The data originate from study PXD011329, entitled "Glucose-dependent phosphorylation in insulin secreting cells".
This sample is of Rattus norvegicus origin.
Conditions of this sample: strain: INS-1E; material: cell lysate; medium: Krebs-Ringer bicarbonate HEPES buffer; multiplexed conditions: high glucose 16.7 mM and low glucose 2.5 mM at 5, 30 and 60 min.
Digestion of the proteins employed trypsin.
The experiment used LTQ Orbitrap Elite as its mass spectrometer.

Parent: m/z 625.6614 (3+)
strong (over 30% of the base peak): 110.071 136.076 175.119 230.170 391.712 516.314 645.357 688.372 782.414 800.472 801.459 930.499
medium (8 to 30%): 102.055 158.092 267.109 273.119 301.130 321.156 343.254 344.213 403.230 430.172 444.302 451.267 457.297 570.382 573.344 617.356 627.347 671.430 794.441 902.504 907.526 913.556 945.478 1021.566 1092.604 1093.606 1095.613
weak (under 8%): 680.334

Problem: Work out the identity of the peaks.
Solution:
175.119 y_1+
403.230 y_3+
516.314 y_4+
645.357 y_5+
782.414 y_6+
391.712 y_6++
945.478 y_7+
343.254 b_1+
444.302 b_2+
573.344 b_3+
688.372 b_4+
801.459 b_5+
930.499 b_6+
680.334 b_9++
158.092 y_1-NH3+
273.119 y_2-NH3+
627.347 y_5-H2O+
902.504 a_6+
267.109 int HE
301.130 int YH
430.172 int EYH
102.055 imm E
110.071 imm H
136.076 imm Y
230.170 cleaved tag

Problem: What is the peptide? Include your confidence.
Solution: (+229.16)-LTEDLEYHELLDR [confident]

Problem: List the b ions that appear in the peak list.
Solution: b1, b2, b3, b4, b5, b6 and b9.

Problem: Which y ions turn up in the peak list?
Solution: y1, y3, y4, y5, y6 and y7.

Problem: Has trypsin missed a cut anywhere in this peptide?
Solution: None present.